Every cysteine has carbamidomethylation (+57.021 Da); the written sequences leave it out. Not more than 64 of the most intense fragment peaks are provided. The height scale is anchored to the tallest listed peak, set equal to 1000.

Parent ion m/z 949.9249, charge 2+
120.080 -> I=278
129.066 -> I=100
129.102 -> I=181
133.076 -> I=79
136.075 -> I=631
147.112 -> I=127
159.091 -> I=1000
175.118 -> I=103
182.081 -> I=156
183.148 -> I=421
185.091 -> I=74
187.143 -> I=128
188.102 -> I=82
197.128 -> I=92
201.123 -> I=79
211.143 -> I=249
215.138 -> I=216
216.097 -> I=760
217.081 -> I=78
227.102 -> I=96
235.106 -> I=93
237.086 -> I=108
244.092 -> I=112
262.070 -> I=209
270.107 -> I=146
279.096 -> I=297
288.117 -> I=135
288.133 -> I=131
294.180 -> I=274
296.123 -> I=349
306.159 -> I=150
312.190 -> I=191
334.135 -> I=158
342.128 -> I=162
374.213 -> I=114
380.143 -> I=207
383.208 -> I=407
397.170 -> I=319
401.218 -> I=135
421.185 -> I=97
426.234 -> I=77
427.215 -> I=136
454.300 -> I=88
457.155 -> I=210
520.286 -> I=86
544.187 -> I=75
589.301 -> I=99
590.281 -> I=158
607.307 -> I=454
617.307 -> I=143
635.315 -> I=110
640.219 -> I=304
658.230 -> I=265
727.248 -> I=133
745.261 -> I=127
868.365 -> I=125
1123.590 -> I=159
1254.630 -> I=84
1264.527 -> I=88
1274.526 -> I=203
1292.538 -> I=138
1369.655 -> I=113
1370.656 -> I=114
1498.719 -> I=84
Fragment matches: {"182.081": "y1 +Y", "296.123": "y2 +N", "397.170": "y3 +T", "607.307": "y5 +PI", "1264.527": "y12", "215.138": "b2 +LT", "401.218": "b3 +W", "635.315": "b5 +FS", "1292.538": "b12", "279.096": "y2-NH3", "380.143": "y3-NH3", "589.301": "y5-H2O", "590.281": "y5-NH3", "197.128": "b2-H2O", "383.208": "b3-H2O", "617.307": "b5-H2O", "1274.526": "b12-H2O", "187.143": "a2", "183.148": "int. PI-CO", "185.091": "int. SP", "188.102": "int. TN-CO", "211.143": "int. PI", "216.097": "int. TN", "227.102": "int. PE", "235.106": "int. FS", "288.133": "int. TW", "294.180": "int. PIT-H2O", "312.190": "int. PIT", "342.128": "int. PED", "421.185": "int. WFS", "426.234": "int. PITN", "457.155": "int. PEDD", "120.080": "immonium F", "136.075": "immonium Y", "159.091": "immonium W"}
Putative peptide: LTWFSPEDDGGSPITNY (good)
Theoretical neutral mass: 1897.8370 Da
Error: -0.9 ppm
Share of listed intensity explained: 69%
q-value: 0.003
Protein: Titin (Ttn, A2ASS6)
Residues: 18424-18440
Measured neutral mass: 1897.835 Da
Residues whose order the peaks leave open: L1-T2, F4-S5, P6-S12, P13-I14

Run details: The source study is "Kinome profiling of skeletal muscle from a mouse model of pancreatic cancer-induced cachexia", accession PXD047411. Sampled organism(s): Mus musculus. Sample details: strain: C57BL/6J; material: quadriceps muscle; extract: multiplexed kinase inhibitor bead enrichment. Proteins were proteolysed with trypsin. Instrument: Q Exactive HF (fragmentation by HCD).